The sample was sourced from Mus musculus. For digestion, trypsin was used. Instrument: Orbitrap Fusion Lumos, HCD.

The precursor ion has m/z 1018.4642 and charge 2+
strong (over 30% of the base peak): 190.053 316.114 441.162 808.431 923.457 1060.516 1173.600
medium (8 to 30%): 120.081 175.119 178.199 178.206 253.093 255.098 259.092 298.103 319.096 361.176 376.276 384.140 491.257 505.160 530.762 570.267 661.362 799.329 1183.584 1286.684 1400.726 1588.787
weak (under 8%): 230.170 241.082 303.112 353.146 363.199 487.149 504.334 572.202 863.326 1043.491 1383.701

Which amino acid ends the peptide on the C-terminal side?
R, arginine.

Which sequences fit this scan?
(+42.01)-M(+15.99)EEGMNILHDFGIQSTR (confident)

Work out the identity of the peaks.
| m/z | ion |
|---|---|
| 175.119 | y1 |
| 363.199 | y3 |
| 491.257 | y4 |
| 661.362 | y6 |
| 808.431 | y7 |
| 923.457 | y8 |
| 1060.516 | y9 |
| 530.762 | y9 2+ |
| 1173.600 | y10 |
| 1286.684 | y11 |
| 1400.726 | y12 |
| 1588.787 | y14 |
| 190.053 | b1 |
| 319.096 | b2 |
| 505.160 | b4 |
| 863.326 | b7 |
| 1043.491 | y9-NH3 |
| 1383.701 | y12-NH3 |
| 255.098 | b2-CH4SO |
| 384.140 | b3-CH4SO |
| 441.162 | b4-CH4SO |
| 487.149 | b4-H2O |
| 572.202 | b5-CH4SO |
| 799.329 | b7-CH4SO |
| 241.082 | int EE-H2O |
| 253.093 | int HD |
| 259.092 | int EE |
| 298.103 | int EEG-H2O |
| 303.112 | int GMN |
| 316.114 | int EEG |
| 120.081 | imm F |

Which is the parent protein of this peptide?
Glucose-6-phosphatase catalytic subunit 1 (G6pc1, P35576), residues 1 to 17.

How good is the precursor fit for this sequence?
By calculation the m/z is 1018.4642, which means an error of 0.0 ppm.

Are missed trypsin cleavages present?
No site was missed.

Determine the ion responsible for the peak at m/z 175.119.
m/z 175.119 is assigned as y1, that is, the last residue (R), charge 1+.